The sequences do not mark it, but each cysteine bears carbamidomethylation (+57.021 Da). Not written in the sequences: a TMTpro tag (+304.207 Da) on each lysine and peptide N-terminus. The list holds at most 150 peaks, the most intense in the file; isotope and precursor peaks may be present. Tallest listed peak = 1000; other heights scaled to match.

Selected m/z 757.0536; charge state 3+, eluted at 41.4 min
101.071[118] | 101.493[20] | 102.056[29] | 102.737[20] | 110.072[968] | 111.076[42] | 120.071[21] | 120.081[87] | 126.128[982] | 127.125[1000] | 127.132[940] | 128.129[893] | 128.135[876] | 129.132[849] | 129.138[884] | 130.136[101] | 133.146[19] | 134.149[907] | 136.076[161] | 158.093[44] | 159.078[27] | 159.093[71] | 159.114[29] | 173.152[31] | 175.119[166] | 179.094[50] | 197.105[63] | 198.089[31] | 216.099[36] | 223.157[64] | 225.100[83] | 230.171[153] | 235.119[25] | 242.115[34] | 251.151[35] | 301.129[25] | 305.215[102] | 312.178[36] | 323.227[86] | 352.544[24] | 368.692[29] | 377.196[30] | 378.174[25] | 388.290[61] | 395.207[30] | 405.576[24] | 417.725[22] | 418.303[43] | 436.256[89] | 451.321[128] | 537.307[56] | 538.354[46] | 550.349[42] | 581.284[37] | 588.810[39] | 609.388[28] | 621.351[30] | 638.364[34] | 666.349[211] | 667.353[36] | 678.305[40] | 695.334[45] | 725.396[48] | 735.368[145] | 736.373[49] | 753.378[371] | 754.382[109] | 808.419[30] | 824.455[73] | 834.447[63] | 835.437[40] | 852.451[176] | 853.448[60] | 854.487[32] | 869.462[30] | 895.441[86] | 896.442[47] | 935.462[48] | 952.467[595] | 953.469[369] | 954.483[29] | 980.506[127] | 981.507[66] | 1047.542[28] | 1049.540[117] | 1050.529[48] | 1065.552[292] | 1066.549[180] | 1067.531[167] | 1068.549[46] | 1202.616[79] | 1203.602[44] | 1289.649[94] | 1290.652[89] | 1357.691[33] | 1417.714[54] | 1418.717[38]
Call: MTESVQSHIGSLNWGYR (0.99)
PTMs: only the fixed ones | Formula: C93[13C]7H154N26[15N]2O30S | Monoisotopic mass: 2268.1282 Da | Intensity explained: 90% | Cleavages seen: 15 of 16 | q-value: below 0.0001 | From protein: Thioredoxin reductase 1, cytoplasmic (Txnrd1, Q9JMH6) | Position in protein: 215-231 | Measured neutral mass: 2268.139 Da
Matched peaks:
mz,ion
101.071,imm(Q)
102.056,imm(E)
110.072,imm(H)
111.076,imm(H) isotope
126.128,reporter ion
127.125,reporter ion
127.132,reporter ion
128.129,reporter ion
128.135,reporter ion
129.132,reporter ion
129.138,reporter ion
130.136,reporter ion
133.146,reporter ion
134.149,reporter ion
136.076,imm(Y)
158.093,y1-NH3+
159.093,imm(W)
175.119,y1+
197.105,int. SH-CO
198.089,int. QS-H2O
216.099,int. QS
223.157,int. HI-CO
225.100,int. SH
251.151,int. HI
301.129,int. NW
305.215,intact tag
377.196,y3-H2O+
378.174,y3-NH3+
395.207,y3+
436.256,b1+
537.307,b2+
581.284,y4+
638.364,a3+
666.349,b3+
667.353,b3+ isotope
678.305,y5-NH3+
695.334,y5+
735.368,b4-H2O+
736.373,b4-H2O+ isotope
753.378,b4+
754.382,b4+ isotope
808.419,y6+
824.455,a5+
834.447,b5-H2O+
852.451,b5+
853.448,b5+ isotope
895.441,y7+
896.442,y7+ isotope
952.467,y8+
953.469,y8+ isotope
980.506,b6+
981.507,b6+ isotope
1047.542,y9-H2O+
1049.540,b7-H2O+
1050.529,b7-NH3+
1065.552,y9+
1066.549,y9+ isotope
1067.531,b7+
1202.616,y10+
1289.649,y11+
1290.652,y11+ isotope
1357.691,b10-NH3+
1417.714,y12+
1418.717,y12+ isotope

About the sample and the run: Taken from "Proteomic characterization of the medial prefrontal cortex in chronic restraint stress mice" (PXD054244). Species sampled: Mus musculus. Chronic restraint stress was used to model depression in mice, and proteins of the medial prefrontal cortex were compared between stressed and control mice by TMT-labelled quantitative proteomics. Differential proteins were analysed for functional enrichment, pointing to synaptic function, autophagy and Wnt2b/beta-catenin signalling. The sample: material: medial prefrontal cortex. Enzyme used for proteolysis: trypsin. The mass spectrometer was Orbitrap Fusion Lumos.